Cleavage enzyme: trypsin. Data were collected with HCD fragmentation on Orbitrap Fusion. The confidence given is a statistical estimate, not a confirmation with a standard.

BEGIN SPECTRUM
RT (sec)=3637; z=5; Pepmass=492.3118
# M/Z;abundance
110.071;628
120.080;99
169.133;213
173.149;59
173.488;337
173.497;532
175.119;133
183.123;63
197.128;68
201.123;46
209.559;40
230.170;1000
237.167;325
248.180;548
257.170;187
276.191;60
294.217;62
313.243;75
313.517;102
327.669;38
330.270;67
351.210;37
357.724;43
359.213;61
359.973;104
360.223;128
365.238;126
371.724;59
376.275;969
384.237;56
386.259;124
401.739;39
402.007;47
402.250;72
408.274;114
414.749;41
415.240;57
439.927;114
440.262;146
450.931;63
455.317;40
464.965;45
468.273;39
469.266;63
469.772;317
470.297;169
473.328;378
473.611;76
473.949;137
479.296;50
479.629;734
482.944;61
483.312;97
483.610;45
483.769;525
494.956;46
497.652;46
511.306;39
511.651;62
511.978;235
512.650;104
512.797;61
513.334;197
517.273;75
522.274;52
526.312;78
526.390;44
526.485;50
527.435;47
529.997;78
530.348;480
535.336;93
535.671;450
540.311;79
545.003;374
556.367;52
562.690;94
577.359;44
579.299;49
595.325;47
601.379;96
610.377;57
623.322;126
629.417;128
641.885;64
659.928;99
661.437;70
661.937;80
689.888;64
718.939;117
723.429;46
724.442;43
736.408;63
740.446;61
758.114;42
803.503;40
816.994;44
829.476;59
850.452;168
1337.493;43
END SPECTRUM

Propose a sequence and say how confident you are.
(tmt)-LRNESHLK(tmt)PVPVVGPK(tmt) (prob. 99%)

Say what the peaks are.
m/z 376.275: y1
m/z 473.328: y2
m/z 237.167: y2²⁺
m/z 530.348: y3
m/z 629.417: y4
m/z 371.724: b4²⁺
m/z 829.476: b5
m/z 415.240: b5²⁺
m/z 483.769: b6²⁺
m/z 540.311: b7²⁺
m/z 718.939: b8²⁺
m/z 479.629: b8³⁺
m/z 511.978: b9³⁺
m/z 816.994: b10²⁺
m/z 545.003: b10³⁺
m/z 577.359: b11³⁺
m/z 610.377: b12³⁺
m/z 455.317: y2-H2O
m/z 110.071: imm(H)
m/z 230.170: whole tag

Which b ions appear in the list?
b4, b5, b6, b7, b8, b9, b10, b11 and b12.